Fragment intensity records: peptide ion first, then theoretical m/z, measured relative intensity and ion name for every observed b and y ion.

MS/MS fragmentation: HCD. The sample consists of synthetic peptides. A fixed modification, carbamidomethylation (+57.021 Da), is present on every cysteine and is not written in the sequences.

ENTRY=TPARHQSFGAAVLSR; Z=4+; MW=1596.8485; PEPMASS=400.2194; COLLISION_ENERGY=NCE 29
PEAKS
    175.119, 20 <y1>
    188.121, 4 <y3^2>
    199.108, 3 <b2>
    237.655, 1 <y4^2>
    262.151, 46 <y2>
    346.185, 5 <b6^2>
    375.235, 100 <y3>
    389.701, 17 <b7^2>
    426.246, 3 <b4>
    463.236, 9 <b8^2>
    474.303, 20 <y4>
    491.746, 65 <b9^2>
    527.265, 58 <b10^2>
    545.341, 6 <y5>
    562.783, 22 <b11^2>
    691.363, 3 <b6>
    778.395, 1 <b7>
    982.485, 1 <b9>
    1053.522, 1 <b10>
    1124.560, 1 <b11>

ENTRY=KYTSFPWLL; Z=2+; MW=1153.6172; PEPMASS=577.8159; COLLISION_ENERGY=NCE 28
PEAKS
    132.102, 31 <y1>
    245.186, 38 <y2>
    292.166, 2 <b2>
    362.687, 6 <b6^2>
    393.213, 4 <b3>
    455.727, 9 <b7^2>
    480.245, 2 <b4>
    512.269, 3 <b8^2>
    528.318, 18 <y4>
    627.314, 44 <b5>
    675.386, 2 <y5>
    724.366, 20 <b6>
    910.446, 100 <b7>
    1023.530, 32 <b8>

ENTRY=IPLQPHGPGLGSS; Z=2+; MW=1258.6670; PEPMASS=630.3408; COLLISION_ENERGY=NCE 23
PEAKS
    106.050, 1 <y1>
    193.082, 1 <y2>
    211.144, 10 <b2>
    250.103, 1 <y3>
    324.228, 6 <b3>
    363.187, 1 <y4>
    420.209, 1 <y5>
    449.251, 4 <b9^2>
    452.287, 18 <b4>
    468.730, 1 <y10^2>
    505.793, 15 <b10^2>
    517.262, 5 <y6>
    525.272, 6 <y11^2>
    534.303, 12 <b11^2>
    549.340, 1 <b5>
    573.799, 100 <y12^2>
    577.819, 23 <b12^2>
    686.398, 10 <b6>
    711.342, 2 <y8>
    743.420, 4 <b7>
    808.395, 29 <y9>
    840.473, 1 <b8>
    897.494, 2 <b9>
    936.453, 6 <y10>
    1010.578, 3 <b10>
    1049.537, 11 <y11>
    1067.600, 1 <b11>
    1146.590, 6 <y12>
    1154.632, 1 <b12>